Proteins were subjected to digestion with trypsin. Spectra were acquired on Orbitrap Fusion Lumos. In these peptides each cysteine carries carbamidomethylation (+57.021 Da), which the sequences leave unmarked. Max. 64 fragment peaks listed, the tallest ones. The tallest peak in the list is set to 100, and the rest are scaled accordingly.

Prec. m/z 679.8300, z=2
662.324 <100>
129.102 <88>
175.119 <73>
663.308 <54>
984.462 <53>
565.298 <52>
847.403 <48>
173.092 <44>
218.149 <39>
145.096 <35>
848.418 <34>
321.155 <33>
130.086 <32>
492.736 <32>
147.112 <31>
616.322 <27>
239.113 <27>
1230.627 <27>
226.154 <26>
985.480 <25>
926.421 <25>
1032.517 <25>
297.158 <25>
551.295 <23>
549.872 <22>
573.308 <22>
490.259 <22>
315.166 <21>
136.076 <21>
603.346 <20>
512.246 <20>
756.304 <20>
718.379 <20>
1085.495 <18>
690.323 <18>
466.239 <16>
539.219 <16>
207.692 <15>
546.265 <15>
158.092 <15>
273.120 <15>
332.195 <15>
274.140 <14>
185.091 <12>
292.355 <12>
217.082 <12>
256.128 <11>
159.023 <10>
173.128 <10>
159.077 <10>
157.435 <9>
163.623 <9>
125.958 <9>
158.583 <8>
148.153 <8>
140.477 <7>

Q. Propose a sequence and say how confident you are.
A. TATTHEDLGTNAK
Estimated probability: 99%

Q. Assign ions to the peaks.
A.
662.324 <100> ?
129.102 <88> y1-H2O
175.119 <73> ?
663.308 <54> ?
984.462 <53> y9
565.298 <52> ?
847.403 <48> y8
173.092 <44> b2
218.149 <39> y2
145.096 <35> a2
848.418 <34> ?
321.155 <33> ?
130.086 <32> y1-NH3
492.736 <32> y9 2+
147.112 <31> y1
616.322 <27> ?
239.113 <27> ?
1230.627 <27> ?
226.154 <26> ?
985.480 <25> ?
926.421 <25> b9
1032.517 <25> ?
297.158 <25> ?
551.295 <23> ?
549.872 <22> ?
573.308 <22> ?
490.259 <22> y5
315.166 <21> y3-NH3
136.076 <21> ?
603.346 <20> y6
512.246 <20> b5
756.304 <20> b7
718.379 <20> y7
1085.495 <18> ?
690.323 <18> ?
466.239 <16> ?
539.219 <16> ?
207.692 <15> ?
546.265 <15> ?
158.092 <15> ?
273.120 <15> int(GTN)
332.195 <15> y3
274.140 <14> b3
185.091 <12> ?
292.355 <12> ?
217.082 <12> ?
256.128 <11> b3-H2O
159.023 <10> ?
173.128 <10> ?
159.077 <10> ?
157.435 <9> ?
163.623 <9> ?
125.958 <9> ?
158.583 <8> ?
148.153 <8> ?
140.477 <7> ?

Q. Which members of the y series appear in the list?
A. y1, y2, y3, y5, y6, y7, y8 and y9.

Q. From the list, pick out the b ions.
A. b2, b3, b5, b7 and b9.

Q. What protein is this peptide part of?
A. Moesin/ezrin/radixin homolog 1 (g.30476, A0A1B6GNF6, Cuerna arida), residues 985 to 997; it is shared, with other genes numbering 1.

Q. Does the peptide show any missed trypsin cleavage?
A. The peptide contains none.